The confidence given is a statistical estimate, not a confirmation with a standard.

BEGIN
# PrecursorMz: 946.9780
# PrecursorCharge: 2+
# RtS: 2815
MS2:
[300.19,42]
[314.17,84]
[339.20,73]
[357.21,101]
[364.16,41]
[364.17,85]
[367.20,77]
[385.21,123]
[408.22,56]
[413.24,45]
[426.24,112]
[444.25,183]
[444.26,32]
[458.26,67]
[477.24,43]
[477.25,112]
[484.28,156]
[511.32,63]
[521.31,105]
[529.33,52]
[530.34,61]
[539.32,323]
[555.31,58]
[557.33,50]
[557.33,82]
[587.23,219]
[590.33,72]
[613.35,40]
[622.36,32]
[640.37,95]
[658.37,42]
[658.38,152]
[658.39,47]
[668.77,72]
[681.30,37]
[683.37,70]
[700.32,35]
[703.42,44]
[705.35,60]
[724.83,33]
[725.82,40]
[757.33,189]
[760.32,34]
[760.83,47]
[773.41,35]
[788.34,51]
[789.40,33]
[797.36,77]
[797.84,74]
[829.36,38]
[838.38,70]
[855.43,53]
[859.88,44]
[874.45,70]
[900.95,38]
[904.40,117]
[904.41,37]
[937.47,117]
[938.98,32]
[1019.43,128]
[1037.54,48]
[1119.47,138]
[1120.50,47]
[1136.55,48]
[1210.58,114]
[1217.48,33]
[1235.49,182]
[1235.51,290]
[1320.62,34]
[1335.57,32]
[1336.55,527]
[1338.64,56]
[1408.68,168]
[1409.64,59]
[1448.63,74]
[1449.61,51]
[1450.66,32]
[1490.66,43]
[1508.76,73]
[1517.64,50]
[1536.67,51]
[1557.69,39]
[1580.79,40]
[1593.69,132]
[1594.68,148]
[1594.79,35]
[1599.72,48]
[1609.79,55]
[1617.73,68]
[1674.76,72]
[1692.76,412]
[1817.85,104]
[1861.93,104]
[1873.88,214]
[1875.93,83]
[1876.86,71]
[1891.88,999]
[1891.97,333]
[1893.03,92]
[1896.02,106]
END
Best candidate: EIAAVAQN[Deamidated]GGYDLILC[Carbamidomethyl]GK, probable, 90%
Molecular formula: C82H133N21O28S; Monoisotopic mass: 1891.9350 Da; Error: +3.4 ppm; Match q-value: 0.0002; Protein match: Electron transfer flavoprotein subunit beta (D1631_11605, A0A3M7TG19); Position in protein: 98-115
Peak assignments: 364.17 is y3, 477.25 is y4, 590.33 is y5, 703.42 is y6, 1210.58 is y11, 1338.64 is y12, 705.35 is y13^2, 1508.76 is y14, 314.17 is b3, 385.21 is b4, 484.28 is b5, 555.31 is b6, 683.37 is b7, 855.43 is b9, 1320.62 is y12-18, 367.20 is b4-18, 357.21 is a4

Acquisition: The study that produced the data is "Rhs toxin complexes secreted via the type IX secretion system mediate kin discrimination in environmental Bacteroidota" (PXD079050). The analysed material came from Chryseobacterium nematophagum. Conditions of this sample: material: culture supernatant (secreted proteins); time: overnight culture; extract: TCA precipitation. Protein cleavage by trypsin. Recorded on timsTOF HT.